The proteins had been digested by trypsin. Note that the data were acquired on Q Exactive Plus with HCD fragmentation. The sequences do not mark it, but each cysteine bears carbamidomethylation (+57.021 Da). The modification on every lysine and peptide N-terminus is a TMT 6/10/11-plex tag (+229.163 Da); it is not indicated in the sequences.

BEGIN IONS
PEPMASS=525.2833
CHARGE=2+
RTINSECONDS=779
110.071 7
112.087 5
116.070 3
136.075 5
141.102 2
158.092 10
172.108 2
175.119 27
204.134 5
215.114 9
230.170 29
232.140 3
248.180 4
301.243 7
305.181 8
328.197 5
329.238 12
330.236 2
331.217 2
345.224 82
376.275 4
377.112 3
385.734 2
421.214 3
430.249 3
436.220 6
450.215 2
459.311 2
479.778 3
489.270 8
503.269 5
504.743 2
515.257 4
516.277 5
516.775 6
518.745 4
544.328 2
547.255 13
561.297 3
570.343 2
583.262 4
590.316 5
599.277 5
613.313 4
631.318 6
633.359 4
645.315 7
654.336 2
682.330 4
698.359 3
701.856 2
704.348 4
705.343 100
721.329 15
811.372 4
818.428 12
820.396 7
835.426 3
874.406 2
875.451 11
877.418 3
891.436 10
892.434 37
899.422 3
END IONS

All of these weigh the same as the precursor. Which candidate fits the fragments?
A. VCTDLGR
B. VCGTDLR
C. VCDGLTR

A

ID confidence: almost certain, 99%
Peaks accounted for: 175.119 -> y1 +R, 232.140 -> y2 +G, 345.224 -> y3 +L, 561.297 -> y5 +TD, 721.329 -> y6 +C, 329.238 -> b1 +V, 489.270 -> b2 +C, 590.316 -> b3 +T, 705.343 -> b4 +D, 818.428 -> b5 +L, 875.451 -> b6 +G, 158.092 -> y1-17, 215.114 -> y2-17, 328.197 -> y3-17, 301.243 -> a1, 516.277 -> prec-18^2, 516.775 -> prec-17^2, 377.112 -> CTD internal, 112.087 -> R-17 immonium, 230.170 -> whole tag